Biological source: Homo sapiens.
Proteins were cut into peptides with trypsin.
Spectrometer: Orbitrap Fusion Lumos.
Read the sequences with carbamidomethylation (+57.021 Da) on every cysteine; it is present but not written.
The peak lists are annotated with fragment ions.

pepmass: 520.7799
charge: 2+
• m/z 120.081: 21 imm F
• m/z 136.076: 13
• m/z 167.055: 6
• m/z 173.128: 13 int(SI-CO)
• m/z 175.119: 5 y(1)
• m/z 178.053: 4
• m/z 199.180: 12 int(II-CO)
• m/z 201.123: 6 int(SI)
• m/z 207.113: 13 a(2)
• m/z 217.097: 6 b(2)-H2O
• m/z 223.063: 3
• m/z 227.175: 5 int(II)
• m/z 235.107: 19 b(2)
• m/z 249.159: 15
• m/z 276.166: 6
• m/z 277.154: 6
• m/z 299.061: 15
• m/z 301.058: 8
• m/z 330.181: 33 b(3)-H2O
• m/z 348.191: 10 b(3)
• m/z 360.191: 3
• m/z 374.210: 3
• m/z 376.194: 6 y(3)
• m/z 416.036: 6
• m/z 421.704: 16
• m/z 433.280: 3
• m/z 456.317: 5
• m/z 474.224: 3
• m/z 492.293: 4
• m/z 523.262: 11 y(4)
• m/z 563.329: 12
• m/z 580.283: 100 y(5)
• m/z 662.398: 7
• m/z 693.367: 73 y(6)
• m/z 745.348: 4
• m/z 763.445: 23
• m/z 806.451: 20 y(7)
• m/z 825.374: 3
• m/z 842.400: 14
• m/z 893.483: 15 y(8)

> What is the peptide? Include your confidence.
FSIIGFSNR
Certainty: 0.99

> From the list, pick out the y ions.
y1, y3, y4, y5, y6, y7 and y8.

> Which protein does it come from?
Inter-alpha-trypsin inhibitor heavy chain H5 (ITIH5, Q86UX2), residues 331 to 339.

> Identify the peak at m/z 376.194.
m/z 376.194 is due to y(3), that is, the last 3 residues (SNR), charge 1+.